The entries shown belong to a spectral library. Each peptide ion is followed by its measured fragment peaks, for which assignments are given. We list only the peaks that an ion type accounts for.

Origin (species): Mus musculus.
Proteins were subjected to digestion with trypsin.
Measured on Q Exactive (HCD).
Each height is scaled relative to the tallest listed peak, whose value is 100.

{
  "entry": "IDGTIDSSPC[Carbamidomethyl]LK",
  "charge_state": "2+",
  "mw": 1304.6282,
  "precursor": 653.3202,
  "m_z": [806.369,517.280,691.343,919.452,229.118,369.176,201.122,1192.551,1077.523,286.139,129.102,147.112,604.309,387.186,256.092,258.090,274.103,371.174,130.086,260.196,420.225],
  "h": [100,76,57,45,41,39,34,34,30,25,21,20,19,19,19,18,18,12,10,9,7],
  "ion": ["y7","y4","y6","y8","b2","b4-H2O","a2","y11","y10","b3","y1-H2O","y1","y5","b4","internal DGT-H2O","internal PC[Carbamidomethyl]","internal DGT","internal PC[Carbamidomethyl]L","y1-NH3","y2","y3"]
}
Certainty: confident

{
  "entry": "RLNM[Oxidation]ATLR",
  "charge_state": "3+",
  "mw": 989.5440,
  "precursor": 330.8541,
  "m_z": [384.234,175.118,389.250,86.097,288.202,74.060,270.191,460.285,158.092,309.521,112.087,87.055,266.138,356.239,442.276,531.269],
  "h": [100,82,58,49,43,28,26,25,20,19,17,16,15,12,12,12],
  "ion": ["b3","y1","y3","imm L/I","y2","imm T","b2","y4","y1-NH3","precursor-CH4SO+++","imm R-NH3","imm N","b4++","a3","y4-H2O","b4"]
}
Certainty: confident

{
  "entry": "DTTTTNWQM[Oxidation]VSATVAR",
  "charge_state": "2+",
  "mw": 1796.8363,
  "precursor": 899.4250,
  "m_z": [604.339,914.501,1214.625,978.501,786.445,1164.579,703.410,502.215,300.118,850.442,217.082,1278.625,345.224,517.309,401.165,1100.587,246.156,175.118,199.071],
  "h": [100,64,62,60,46,43,42,37,37,36,33,30,30,29,29,25,22,22,21],
  "ion": ["y6","y9-CH4SO","y11-CH4SO","y9","y8-CH4SO","y10","y7","b5-H2O","b3-H2O","y8","b2","y11","y3","y5","b4-H2O","y10-CH4SO","y2","y1","b2-H2O"]
}
Certainty: confident

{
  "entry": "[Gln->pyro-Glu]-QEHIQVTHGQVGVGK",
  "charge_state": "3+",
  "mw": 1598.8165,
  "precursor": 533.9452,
  "m_z": [378.140,129.102,204.134,571.272,619.282,644.371,491.224,130.086,463.229,147.112,649.316,350.145,391.218,186.123,718.351,360.223,801.386,507.243,781.430,453.920,546.795,459.291,546.300,611.848,187.107,882.478,441.742,303.201,819.395,478.733,620.804,242.149,528.275],
  "h": [100,61,58,48,45,36,35,30,28,28,25,22,21,21,20,19,18,18,17,16,14,14,10,10,9,9,9,8,8,8,8,8,7],
  "ion": ["b3","y1-H2O","y2","b10++","b5","y7","b4","y1-NH3","a4","y1","b12++","a3","y8++","y2-H2O","b6","y4","b7-H2O","b9++","y8","y13+++","y11-NH3++","y5","y11-H2O++","y12++","y2-NH3","y9","y9++","y3","b7","b8++","b11++","internal IQ","precursor-NH3+++"]
}
Certainty: confident

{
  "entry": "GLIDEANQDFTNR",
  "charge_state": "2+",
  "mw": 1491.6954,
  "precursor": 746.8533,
  "m_z": [1209.510,965.440,894.401,537.276,143.117,1094.484,171.112,780.362,652.301,175.118,390.207,229.117,1192.478,284.196,1322.592,245.075,120.080,201.122,877.379,158.091,289.161,948.411,316.112],
  "h": [100,74,59,53,51,49,39,36,30,29,23,23,21,18,16,16,15,15,14,12,12,11,11],
  "ion": ["y10","y8","y7","y4","a2","y9","b2","y6","y5","y1","y3","internal ID","y10-NH3","b3","y11","internal DE","imm F","internal ID-CO","y7-NH3","y1-NH3","y2","y8-NH3","internal DEA"]
}
Certainty: confident